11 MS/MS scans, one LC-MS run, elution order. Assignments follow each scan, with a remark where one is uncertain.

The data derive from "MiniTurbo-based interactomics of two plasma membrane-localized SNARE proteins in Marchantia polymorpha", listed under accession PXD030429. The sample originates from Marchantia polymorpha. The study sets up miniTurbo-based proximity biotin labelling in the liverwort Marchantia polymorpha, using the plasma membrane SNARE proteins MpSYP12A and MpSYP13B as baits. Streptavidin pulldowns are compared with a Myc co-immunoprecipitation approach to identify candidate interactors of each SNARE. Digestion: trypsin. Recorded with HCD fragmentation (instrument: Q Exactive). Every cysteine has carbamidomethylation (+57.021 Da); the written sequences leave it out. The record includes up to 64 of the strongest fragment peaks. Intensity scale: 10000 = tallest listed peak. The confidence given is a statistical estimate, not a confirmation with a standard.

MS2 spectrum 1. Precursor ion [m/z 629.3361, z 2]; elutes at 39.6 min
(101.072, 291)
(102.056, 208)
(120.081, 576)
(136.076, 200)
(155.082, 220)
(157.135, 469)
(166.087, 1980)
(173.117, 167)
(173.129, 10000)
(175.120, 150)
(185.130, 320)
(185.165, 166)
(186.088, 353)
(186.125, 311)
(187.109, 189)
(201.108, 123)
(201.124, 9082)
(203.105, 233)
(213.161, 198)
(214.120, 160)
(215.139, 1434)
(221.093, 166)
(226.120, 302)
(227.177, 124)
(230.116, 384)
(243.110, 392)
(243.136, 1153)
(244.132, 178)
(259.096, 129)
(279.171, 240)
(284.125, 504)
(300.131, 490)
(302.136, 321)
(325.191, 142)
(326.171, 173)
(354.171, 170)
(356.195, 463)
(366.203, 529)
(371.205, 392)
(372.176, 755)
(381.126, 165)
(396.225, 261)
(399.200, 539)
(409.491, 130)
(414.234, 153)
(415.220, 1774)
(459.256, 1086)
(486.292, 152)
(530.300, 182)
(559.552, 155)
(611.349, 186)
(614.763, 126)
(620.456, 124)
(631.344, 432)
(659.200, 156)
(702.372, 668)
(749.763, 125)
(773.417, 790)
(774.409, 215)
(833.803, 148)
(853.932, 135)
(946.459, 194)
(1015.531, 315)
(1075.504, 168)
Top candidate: LEELAATAPQSK
Confidence in the match: 85%
Interpreted peaks:
imm Q: 101.072
imm E: 102.056
a2: 215.139
b2: 243.136
b3-18: 354.171
b3: 372.176
y4: 459.256
y5: 530.300
y6: 631.344
y7: 702.372
y8: 773.417
y10: 1015.531

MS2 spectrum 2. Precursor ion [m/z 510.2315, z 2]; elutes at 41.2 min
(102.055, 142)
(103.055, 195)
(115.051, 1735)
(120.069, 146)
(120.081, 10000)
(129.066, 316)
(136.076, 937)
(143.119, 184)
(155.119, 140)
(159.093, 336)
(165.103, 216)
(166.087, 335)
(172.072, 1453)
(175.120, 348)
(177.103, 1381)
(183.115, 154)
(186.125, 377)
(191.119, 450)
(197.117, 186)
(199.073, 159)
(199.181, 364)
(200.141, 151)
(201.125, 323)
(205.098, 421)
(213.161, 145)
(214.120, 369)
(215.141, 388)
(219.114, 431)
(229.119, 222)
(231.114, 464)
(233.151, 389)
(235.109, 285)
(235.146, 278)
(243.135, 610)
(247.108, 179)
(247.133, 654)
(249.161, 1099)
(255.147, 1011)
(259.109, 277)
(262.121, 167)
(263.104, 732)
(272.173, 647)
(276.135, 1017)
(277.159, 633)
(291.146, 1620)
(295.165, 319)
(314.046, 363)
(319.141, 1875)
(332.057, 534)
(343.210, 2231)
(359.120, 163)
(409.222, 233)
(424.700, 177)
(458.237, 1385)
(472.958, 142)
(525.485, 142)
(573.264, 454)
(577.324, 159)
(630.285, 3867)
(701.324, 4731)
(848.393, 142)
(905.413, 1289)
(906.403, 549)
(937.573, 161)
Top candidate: unknown

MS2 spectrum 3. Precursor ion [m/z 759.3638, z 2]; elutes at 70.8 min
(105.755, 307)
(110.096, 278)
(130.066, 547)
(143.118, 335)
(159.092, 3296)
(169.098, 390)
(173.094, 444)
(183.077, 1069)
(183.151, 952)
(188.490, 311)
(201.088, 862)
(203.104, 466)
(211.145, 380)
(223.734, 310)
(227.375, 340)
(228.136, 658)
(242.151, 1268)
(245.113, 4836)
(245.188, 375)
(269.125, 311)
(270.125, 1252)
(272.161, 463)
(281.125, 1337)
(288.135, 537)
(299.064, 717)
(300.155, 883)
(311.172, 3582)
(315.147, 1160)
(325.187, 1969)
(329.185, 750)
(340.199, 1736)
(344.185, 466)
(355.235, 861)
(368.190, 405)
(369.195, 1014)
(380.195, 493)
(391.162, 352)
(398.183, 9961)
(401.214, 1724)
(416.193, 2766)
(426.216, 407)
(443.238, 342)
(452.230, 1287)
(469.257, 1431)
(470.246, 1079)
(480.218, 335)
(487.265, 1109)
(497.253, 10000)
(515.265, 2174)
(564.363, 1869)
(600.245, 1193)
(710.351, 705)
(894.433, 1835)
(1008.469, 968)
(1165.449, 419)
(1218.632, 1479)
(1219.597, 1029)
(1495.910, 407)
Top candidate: no peptide assigned

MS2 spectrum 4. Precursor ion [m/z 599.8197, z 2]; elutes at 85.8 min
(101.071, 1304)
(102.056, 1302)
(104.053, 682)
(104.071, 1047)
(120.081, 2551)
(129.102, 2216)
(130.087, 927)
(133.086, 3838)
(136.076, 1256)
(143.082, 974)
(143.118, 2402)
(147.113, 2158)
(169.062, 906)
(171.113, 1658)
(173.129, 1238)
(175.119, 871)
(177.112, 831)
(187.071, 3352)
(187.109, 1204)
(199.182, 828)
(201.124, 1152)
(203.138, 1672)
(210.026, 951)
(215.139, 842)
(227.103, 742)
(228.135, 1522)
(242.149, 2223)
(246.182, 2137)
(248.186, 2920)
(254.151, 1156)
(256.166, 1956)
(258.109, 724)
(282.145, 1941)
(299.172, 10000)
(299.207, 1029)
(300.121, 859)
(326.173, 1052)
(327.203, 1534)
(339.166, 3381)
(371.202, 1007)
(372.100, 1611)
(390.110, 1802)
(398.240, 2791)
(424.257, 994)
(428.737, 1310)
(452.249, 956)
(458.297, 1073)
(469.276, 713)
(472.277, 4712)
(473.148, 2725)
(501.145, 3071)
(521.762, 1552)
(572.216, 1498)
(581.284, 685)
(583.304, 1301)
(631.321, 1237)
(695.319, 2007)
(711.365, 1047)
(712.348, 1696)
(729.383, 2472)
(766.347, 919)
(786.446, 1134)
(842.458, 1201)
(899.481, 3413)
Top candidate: EGLGLQEPEVK
Confidence in the match: 99%
Interpreted peaks:
imm Q: 101.071
a1: 102.056
y1-18: 129.102
y1-17: 130.087
y1: 147.113
b2-18: 169.062
b2: 187.071
int. GLG: 228.135
y2: 246.182
b3-18: 282.145
int. GLQ: 299.172
int. PEV: 326.173
b4-18: 339.166
b5-18: 452.249
y4: 472.277
b6-17: 581.284
y5-18: 583.304
y6-18: 711.365
y6-17: 712.348
y6: 729.383
y7: 842.458
y8: 899.481

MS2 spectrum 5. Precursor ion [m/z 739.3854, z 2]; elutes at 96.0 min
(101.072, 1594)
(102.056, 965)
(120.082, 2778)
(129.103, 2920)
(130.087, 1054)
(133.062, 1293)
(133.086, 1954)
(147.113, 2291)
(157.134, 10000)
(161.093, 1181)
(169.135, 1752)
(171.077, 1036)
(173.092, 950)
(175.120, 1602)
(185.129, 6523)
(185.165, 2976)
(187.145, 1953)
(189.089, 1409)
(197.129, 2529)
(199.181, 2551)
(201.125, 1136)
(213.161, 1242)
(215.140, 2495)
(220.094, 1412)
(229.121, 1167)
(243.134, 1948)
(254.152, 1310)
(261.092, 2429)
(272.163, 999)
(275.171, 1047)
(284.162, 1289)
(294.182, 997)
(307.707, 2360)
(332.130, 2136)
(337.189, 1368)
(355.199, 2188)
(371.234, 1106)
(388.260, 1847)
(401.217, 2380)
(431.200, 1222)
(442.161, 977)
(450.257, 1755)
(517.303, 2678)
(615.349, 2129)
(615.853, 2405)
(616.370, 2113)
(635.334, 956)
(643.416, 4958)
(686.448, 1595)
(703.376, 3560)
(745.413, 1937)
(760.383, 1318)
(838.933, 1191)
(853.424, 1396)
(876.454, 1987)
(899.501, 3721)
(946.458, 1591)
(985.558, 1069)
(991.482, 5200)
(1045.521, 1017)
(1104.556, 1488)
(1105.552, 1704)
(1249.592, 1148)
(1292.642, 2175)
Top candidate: none found

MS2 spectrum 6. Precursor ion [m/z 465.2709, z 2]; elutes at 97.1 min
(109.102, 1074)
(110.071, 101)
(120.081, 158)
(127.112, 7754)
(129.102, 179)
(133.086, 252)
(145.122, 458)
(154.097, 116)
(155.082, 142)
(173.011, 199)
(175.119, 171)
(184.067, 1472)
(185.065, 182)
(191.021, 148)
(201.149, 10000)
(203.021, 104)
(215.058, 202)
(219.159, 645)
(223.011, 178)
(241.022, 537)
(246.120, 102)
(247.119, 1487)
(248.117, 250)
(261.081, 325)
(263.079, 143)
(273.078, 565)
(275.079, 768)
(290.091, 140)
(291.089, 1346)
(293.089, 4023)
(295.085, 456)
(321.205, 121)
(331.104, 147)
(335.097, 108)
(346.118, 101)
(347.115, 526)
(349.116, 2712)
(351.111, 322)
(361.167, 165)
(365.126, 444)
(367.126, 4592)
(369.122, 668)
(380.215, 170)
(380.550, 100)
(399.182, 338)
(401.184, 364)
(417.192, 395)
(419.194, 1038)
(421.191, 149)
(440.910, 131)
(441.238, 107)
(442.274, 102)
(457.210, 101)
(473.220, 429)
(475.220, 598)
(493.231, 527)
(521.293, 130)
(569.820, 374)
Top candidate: no confident match

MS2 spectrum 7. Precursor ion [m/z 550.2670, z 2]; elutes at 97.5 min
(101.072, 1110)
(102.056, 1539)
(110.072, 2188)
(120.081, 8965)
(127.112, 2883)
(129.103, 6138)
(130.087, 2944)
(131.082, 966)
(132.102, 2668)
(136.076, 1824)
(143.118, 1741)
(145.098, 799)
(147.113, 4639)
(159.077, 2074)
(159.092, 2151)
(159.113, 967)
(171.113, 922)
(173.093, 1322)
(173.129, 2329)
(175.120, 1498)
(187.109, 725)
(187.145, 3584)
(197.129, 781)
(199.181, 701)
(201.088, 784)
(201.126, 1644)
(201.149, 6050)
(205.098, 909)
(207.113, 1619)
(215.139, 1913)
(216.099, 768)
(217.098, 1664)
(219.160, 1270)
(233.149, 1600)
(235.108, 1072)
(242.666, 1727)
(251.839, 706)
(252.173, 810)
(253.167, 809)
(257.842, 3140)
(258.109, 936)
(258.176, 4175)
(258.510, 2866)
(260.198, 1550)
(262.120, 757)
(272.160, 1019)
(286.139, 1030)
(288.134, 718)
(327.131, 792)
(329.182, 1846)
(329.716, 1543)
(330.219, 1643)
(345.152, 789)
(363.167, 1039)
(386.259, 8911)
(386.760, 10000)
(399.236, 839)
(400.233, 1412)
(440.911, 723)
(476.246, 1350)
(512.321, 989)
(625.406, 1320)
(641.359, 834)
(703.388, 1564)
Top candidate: no peptide assigned

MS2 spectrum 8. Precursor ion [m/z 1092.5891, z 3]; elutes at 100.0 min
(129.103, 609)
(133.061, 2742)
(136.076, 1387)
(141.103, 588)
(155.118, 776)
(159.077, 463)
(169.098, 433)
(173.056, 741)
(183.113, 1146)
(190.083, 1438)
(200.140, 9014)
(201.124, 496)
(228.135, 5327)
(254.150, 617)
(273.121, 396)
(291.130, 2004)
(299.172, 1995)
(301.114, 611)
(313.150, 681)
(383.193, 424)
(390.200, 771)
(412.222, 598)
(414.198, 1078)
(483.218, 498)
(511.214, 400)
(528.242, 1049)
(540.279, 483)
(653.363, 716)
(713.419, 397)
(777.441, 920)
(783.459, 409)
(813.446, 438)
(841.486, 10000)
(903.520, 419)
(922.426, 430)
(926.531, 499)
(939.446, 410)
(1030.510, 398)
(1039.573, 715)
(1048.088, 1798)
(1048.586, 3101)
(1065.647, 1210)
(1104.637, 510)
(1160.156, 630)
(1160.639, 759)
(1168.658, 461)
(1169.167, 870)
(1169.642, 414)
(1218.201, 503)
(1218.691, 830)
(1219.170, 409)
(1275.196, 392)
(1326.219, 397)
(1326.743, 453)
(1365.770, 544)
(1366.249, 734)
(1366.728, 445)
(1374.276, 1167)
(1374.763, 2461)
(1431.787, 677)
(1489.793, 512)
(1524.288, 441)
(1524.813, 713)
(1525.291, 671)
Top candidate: unknown

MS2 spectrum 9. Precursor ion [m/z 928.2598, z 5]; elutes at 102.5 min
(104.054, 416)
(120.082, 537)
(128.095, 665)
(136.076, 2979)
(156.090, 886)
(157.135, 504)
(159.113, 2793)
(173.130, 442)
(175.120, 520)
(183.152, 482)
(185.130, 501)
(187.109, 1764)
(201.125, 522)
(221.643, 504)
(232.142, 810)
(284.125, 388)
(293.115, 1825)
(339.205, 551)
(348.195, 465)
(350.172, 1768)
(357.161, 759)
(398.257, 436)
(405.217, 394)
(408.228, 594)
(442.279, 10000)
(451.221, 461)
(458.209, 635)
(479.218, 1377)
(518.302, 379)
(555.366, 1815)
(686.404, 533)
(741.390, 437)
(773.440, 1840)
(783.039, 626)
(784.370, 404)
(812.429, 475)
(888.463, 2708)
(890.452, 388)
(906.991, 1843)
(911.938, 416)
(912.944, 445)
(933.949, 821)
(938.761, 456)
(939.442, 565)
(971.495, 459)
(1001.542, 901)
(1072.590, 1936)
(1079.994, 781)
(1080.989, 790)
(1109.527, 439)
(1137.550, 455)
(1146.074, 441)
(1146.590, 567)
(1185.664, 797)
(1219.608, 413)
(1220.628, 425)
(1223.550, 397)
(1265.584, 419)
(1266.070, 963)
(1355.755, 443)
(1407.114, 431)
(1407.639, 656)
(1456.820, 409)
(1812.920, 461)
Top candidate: not identified

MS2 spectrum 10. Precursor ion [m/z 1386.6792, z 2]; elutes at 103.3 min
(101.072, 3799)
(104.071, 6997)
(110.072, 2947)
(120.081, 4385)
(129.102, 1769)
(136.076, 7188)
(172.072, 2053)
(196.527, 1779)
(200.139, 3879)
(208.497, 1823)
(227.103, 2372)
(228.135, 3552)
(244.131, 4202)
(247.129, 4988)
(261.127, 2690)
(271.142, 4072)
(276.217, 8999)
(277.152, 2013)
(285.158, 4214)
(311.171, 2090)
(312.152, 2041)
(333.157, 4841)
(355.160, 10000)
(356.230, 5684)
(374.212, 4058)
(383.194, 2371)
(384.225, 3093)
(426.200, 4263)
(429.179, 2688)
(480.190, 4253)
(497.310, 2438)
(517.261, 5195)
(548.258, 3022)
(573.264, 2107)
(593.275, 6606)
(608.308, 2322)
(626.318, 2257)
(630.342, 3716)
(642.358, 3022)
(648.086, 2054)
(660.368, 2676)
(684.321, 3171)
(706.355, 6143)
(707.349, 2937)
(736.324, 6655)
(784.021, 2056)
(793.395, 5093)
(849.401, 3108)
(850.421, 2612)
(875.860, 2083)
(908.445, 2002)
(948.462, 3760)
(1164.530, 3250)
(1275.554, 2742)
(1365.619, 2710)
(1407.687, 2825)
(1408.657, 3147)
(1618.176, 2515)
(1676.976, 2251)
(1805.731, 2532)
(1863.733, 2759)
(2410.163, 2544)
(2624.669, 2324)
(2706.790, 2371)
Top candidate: not identified

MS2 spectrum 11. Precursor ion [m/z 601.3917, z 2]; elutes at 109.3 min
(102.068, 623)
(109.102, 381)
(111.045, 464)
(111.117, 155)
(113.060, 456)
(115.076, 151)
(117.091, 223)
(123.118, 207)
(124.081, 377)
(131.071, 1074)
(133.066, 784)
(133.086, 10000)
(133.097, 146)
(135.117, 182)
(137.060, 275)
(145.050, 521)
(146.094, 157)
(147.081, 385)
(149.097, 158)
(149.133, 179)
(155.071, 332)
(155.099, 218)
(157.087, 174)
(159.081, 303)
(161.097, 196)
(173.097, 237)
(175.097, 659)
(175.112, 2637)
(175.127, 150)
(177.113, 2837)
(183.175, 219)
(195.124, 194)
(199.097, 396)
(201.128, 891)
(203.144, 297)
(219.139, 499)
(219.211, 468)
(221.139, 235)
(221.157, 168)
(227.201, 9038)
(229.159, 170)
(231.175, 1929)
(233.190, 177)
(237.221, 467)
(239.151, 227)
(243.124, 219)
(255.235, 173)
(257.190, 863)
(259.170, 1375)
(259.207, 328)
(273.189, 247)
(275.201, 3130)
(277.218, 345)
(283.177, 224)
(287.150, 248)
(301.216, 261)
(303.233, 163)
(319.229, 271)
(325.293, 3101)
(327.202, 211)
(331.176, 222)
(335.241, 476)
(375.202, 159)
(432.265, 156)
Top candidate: no reliable match